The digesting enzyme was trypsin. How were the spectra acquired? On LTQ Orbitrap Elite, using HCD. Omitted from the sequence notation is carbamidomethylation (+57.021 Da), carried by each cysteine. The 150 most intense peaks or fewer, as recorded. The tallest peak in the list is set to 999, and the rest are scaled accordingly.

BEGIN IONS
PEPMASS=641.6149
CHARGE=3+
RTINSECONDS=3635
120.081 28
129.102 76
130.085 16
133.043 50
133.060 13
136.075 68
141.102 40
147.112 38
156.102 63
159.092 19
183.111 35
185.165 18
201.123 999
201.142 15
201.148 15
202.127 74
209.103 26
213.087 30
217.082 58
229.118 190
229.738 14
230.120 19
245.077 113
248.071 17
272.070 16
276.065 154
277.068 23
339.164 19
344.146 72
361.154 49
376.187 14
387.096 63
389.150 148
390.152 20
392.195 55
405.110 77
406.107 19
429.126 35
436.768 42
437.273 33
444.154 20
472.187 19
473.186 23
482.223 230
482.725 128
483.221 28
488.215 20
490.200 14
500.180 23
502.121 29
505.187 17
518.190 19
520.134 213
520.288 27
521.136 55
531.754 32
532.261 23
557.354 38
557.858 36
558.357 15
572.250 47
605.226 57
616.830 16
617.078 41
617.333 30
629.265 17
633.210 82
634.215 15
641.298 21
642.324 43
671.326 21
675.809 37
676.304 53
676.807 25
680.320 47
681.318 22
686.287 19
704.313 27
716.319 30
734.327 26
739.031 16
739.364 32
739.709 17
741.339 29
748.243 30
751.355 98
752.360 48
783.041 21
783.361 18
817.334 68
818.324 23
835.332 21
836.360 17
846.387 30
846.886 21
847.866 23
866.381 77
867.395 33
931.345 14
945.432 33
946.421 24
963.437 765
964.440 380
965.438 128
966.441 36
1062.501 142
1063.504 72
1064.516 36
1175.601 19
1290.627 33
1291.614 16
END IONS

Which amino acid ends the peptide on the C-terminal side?
That is lysine (K).

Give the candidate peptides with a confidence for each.
DIDECDIVPDACKGGMK
ID confidence: 99%
Close rivals: n/a

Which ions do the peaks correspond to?
201.123,a2
963.437,y9
964.440,y9 M+1
482.223,y9(2+)
520.134,int. DECD
229.118,b2
276.065,int. CD
389.150,int. CDI
1062.501,y10
482.725,y9(2+) M+1
965.438,y9 M+2
245.077,int. DE
751.355,y7
633.210,b5
405.110,int. DEC
866.381,y8
129.102,y1-H2O
202.127,a2 M+1
344.146,b3
1063.504,y10 M+1
387.096,int. DEC-H2O
217.082,int. DE-CO
605.226,a5
521.136,int. DECD M+1
392.195,y4
133.043,Imm-C(cam)
752.360,y7 M+1
572.250,int. PDACK
680.320,y6
147.112,y1
1064.516,y10 M+2
966.441,y9 M+3
945.432,y9-H2O
1290.627,y12
531.754,y10(2+)
748.243,b6
213.087,int. PD
520.288,y5
734.327,y7-NH3
946.421,y9-NH3
277.068,int. CD M+1
847.866,y15(2+)
473.186,b4
681.318,y6 M+1
444.154,int. PDAC
488.215,int. CDIV
390.152,int. CDI M+1
230.120,b2 M+1
1175.601,y11
518.190,int. IDEC
248.071,int. CD-CO
629.265,int. PDACKG
130.085,y1-NH3
634.215,b5 M+1
376.187,y7(2+)

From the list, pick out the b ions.
b2, b3, b4, b5 and b6.